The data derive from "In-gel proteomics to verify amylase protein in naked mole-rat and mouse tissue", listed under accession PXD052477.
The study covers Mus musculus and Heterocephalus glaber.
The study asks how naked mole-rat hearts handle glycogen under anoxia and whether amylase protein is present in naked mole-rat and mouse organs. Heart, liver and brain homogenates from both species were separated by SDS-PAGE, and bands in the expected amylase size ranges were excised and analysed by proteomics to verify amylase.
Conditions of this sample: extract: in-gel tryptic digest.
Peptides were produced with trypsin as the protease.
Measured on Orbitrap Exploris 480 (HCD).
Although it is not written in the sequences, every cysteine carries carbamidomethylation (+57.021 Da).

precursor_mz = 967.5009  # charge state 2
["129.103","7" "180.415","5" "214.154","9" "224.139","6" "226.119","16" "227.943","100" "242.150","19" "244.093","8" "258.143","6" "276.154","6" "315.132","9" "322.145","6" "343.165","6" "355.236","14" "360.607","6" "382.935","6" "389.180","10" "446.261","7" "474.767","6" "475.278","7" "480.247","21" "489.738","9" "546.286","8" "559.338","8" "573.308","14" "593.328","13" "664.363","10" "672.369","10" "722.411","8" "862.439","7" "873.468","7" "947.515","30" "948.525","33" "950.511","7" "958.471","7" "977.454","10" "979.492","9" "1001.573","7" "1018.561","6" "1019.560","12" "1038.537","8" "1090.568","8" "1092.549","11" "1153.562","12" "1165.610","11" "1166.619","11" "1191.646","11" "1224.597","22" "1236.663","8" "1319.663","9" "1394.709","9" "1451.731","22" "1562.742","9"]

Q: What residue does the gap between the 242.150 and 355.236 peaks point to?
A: Gap 113.086: leucine or isoleucine (L/I), residue mass 113.084.

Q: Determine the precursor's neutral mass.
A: Mass (neutral) 1932.987 Da, computed as (m/z − 1.00728) × 2.

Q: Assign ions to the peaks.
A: 129.103: y1-H2O, 214.154: a2, 224.139: b2-H2O, 242.150: b2, 258.143: y2-H2O, 276.154: y2, 355.236: b3, 480.247: y4, 593.328: y5, 664.363: y6, 1038.537: y9, 1153.562: y10, 1224.597: y11, 1319.663: y12-H2O, 1394.709: y13, 1451.731: y14, 1562.742: y15-NH3

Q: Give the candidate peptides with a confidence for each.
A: QLIQGGLADCTLALGFEK
Confidence: 0.90
Apparently also in the isolation window: TGLSLKDM[Oxidation]DLVEVNEAFAPQYLAVEK, charge 3, m/z 966.16; its peaks: 446.261: y4, 722.411: y6, 862.439: b8, 1018.561: y9, 1236.663: y11